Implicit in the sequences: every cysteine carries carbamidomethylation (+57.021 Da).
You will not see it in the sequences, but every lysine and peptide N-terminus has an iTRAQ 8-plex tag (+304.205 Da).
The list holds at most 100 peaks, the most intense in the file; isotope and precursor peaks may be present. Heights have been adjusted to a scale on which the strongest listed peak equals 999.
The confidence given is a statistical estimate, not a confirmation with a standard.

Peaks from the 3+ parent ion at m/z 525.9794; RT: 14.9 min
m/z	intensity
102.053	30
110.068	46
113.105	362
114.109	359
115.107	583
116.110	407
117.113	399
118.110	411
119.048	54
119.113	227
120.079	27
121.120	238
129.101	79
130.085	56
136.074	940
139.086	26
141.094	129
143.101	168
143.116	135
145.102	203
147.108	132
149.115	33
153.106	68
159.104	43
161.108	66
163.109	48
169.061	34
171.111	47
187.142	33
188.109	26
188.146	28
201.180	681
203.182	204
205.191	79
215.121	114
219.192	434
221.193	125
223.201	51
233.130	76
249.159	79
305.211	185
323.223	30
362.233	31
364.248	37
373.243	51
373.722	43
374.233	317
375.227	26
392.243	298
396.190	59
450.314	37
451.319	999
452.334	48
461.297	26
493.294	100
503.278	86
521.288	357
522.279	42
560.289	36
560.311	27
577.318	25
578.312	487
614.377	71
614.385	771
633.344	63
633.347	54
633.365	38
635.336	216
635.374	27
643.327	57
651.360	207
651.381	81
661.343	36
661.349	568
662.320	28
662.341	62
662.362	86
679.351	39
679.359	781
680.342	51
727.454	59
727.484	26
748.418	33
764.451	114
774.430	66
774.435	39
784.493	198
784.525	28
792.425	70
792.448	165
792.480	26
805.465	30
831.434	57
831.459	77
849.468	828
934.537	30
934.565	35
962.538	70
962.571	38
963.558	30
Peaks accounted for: y1 (451.319); y2 (614.385); y4 (784.493); b1 (392.243); b2 (521.288); b3 (578.312); b4 (679.359); b5 (792.448); b6 (849.468); b7 (962.538); b2-H2O (503.278); b3-H2O (560.311); b4-H2O (661.343); b5-H2O (774.430); b6-H2O (831.459); a1 (364.248); a2 (493.294); a4 (651.360); a5 (764.451); imm. Y (136.074); reporter ion (113.105); reporter ion (114.109); reporter ion (115.107); reporter ion (116.110); reporter ion (117.113); reporter ion (118.110); reporter ion (119.113); reporter ion (121.120)
Putative peptide: SEGTLGLYK - firm
Modified residues: only the fixed ones | Formula: C57[13C]14H118N16[15N]2O21 | Calculated mass: 1574.9129 Da | Mass error: +2.2 ppm | Share of listed intensity explained: 61% | Bonds covered: 8 of 8 | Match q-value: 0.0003 | Source protein: Uncharacterized protein (Ahy_B06g084556, A0A444YS80) | Taxon: Arachis hypogaea | Precursor neutral mass: 1574.916 Da | Order not shown by the fragments: none

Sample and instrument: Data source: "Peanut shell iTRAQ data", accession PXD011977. The biological material was derived from Arachis hypogaea. Sample conditions: run type: fraction series; material: shell; extract: high-pH reversed-phase peptide fraction; itraq channels: mixed treatment conditions. enzyme=trypsin. Note that the instrument was TripleTOF 5600.